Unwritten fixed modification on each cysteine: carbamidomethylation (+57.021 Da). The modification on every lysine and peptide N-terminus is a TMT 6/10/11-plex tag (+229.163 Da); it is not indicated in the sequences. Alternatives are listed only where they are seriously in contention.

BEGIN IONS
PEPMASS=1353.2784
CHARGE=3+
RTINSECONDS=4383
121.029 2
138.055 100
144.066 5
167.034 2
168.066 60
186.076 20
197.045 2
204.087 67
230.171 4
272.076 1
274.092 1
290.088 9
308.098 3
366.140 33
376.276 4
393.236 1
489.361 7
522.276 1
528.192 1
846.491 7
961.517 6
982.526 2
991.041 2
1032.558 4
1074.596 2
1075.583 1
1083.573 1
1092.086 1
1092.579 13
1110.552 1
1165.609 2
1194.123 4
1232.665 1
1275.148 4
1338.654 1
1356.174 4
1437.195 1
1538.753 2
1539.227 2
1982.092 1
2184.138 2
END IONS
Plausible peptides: no peptide assigned

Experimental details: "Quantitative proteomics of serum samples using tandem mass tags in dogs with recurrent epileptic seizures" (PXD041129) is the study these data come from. The biological material was derived from Canis lupus. Experimental condition: material: serum. For digestion, trypsin was used. The mass spectrometer was Q Exactive.